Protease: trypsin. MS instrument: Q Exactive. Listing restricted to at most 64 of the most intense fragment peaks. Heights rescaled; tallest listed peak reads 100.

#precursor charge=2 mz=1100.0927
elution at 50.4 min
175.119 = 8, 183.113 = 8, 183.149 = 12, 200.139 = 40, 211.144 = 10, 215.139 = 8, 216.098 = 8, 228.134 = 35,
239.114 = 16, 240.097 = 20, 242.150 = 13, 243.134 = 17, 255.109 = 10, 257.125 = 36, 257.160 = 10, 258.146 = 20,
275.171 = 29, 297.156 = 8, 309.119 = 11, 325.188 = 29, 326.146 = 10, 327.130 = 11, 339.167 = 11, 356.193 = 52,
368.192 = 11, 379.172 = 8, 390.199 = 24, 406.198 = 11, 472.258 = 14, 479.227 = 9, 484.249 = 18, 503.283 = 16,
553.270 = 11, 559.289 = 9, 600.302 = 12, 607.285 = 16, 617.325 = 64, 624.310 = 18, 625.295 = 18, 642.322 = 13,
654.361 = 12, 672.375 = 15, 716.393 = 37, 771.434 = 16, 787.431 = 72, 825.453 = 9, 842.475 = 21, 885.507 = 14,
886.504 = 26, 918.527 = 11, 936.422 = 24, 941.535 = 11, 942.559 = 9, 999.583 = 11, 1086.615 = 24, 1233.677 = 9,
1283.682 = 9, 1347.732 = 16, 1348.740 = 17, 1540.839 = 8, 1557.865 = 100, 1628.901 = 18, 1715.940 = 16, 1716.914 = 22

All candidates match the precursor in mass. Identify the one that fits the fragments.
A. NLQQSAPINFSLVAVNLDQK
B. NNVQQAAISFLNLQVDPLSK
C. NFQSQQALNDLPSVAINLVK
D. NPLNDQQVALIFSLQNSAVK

A, NLQQSAPINFSLVAVNLDQK. The b and y ion matches total 18 for A, 0 for B, 0 for C and 1 for D.

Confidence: secure, 99%
Assignments: 275.171 y2; 390.199 y3; 503.283 y4; 617.325 y5; 716.393 y6; 787.431 y7; 886.504 y8; 999.583 y9; 1086.615 y10; 1233.677 y11; 1347.732 y12; 1557.865 y14; 1628.901 y15; 1715.940 y16; 228.134 b2; 356.193 b3; 484.249 b4; 642.322 b6; 257.160 y2-H2O; 258.146 y2-NH3; 600.302 y5-NH3; 1540.839 y14-NH3; 339.167 b3-NH3; 553.270 b5-H2O; 624.310 b6-H2O; 625.295 b6-NH3; 200.139 a2; 183.149 internal-PI-CO; 211.144 internal-PI; 216.098 internal-QS; 242.150 internal-LQ; 257.125 internal-QQ; 325.188 internal-PIN; 472.258 internal-PINF; 559.289 internal-PINFS; 672.375 internal-PINFSL; 1348.740 y12 iso1